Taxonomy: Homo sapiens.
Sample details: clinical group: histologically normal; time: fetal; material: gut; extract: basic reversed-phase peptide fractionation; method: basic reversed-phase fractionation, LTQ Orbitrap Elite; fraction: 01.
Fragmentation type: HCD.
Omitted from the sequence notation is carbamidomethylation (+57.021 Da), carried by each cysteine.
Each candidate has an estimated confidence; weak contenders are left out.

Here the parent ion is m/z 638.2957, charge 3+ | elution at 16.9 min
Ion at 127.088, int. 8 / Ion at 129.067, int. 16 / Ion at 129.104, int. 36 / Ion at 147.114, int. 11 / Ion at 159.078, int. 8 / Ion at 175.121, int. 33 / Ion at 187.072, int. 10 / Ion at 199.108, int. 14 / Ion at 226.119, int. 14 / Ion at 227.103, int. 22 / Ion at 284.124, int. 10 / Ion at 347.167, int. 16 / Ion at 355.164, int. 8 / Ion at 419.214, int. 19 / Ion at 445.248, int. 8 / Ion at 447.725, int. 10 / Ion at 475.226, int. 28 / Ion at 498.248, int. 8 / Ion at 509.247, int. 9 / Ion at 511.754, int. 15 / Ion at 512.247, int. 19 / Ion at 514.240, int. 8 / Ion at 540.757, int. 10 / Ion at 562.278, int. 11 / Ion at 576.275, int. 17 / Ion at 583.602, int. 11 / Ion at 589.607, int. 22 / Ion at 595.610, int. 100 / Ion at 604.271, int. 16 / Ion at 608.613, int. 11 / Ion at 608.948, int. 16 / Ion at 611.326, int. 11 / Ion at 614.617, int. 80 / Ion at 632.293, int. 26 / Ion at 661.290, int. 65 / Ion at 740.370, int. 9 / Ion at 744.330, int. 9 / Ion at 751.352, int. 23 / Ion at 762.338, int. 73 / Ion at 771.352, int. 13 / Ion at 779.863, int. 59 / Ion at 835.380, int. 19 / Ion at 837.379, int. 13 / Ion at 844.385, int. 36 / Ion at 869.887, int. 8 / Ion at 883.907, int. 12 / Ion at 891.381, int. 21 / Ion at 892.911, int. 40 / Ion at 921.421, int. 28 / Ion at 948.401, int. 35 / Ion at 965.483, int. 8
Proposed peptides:
* AGPQ[Deamidated]GPRGDKGETGEQGDR, very strong
Calculated mass: 1911.8671 Da
Bonds covered: 14 of 18
Protein match: Collagen alpha-1(I) chain (COL1A1, P02452)
Organism: Homo sapiens
Measured neutral mass: 1911.865 Da
Annotated peaks: 175.121: y1 | 347.167: y3 | 475.226: y4 | 604.271: y5 | 661.290: y6 | 762.338: y7 | 891.381: y8 | 948.401: y9 | 751.352: y14++ | 779.863: y15++ | 844.385: y16++ | 892.911: y17++ | 595.610: y17+++ | 921.421: y18++ | 614.617: y18+++ | 129.067: b2 | 226.119: b3 | 355.164: b4 | 837.379: b9 | 965.483: b10 | 511.754: b11++ | 576.275: b12++ | 869.887: b18++ | 744.330: y7-H2O | 771.352: y15-NH3++ | 835.380: y16-H2O++ | 883.907: y17-H2O++ | 632.293: precursor-H2O+++ | 159.078: internal TG | 187.072: internal Q[Deamidated]G | 199.108: internal PQ[Deamidated]-CO | 227.103: internal PQ[Deamidated] | 284.124: internal GPQ[Deamidated] | 611.326: internal PRGDKG